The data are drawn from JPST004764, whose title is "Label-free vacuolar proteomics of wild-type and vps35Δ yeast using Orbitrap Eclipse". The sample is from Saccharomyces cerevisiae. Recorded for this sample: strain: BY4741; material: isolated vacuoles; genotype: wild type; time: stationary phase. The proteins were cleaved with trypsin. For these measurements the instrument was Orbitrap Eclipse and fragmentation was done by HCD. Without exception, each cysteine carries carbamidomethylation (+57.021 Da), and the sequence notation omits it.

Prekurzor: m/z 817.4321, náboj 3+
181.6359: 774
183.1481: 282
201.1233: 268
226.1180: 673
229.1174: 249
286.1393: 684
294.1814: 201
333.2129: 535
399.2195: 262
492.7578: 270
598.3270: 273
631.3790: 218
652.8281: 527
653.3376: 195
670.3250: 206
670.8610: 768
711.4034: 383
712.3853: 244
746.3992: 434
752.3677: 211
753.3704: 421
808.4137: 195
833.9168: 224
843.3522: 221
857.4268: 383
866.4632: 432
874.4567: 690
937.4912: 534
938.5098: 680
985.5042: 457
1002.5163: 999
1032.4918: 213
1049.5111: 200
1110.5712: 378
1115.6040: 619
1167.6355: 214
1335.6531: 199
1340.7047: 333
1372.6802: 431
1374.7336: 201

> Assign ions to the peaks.
m/z 1002.5163: y9
m/z 670.8610: y12++
m/z 874.4567: y8
m/z 286.1393: b3
m/z 226.1180: int PQ
m/z 1115.6040: y10
m/z 333.2129: y3
m/z 985.5042: y9-NH3
m/z 746.3992: y7
m/z 711.4034: b7
m/z 857.4268: y8-NH3
m/z 1110.5712: b11
m/z 1340.7047: y12
m/z 598.3270: b6
m/z 492.7578: y9-H2O++
m/z 201.1233: a2
m/z 399.2195: b4
m/z 229.1174: b2
m/z 631.3790: y6
m/z 808.4137: b8-NH3

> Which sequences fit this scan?
DLGIAQINLGDPQIQQDGQISVK (firm)